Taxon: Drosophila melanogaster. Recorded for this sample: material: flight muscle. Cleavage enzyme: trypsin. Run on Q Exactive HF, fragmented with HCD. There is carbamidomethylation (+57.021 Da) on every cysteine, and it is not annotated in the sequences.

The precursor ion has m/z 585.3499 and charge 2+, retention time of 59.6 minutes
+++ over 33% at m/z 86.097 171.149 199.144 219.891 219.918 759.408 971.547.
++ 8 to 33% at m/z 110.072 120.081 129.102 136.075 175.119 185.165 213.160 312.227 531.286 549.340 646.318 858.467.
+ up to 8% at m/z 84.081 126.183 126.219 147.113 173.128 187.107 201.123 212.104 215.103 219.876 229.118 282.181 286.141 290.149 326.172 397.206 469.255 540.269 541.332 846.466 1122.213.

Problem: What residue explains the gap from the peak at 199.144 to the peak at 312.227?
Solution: The gap equals 113.083 and corresponds to leucine or isoleucine (L/I), which has a residue mass of 113.084.

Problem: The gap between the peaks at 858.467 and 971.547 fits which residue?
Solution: The residue matching the gap of 113.080 is leucine or isoleucine (L/I), residue mass 113.084.

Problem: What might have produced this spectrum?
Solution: VVLVIDELNR
Confidence: high, 99%
Alternative assignments: none

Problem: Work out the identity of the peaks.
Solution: 86.097 = immonium L/I | 171.149 = a2 | 175.119 = y1 | 185.165 = int VL-CO | 199.144 = b2 | 201.123 = int ID-CO | 213.160 = int VL | 229.118 = int ID | 312.227 = b3 | 531.286 = y4 | 646.318 = y5 | 759.408 = y6 | 858.467 = y7 | 971.547 = y8

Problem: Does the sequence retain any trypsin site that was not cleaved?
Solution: Count: 0.

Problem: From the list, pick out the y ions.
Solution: y1, y4, y5, y6, y7 and y8.

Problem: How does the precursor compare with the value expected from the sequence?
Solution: By calculation the m/z is 585.3481, which means an error of +3.1 ppm.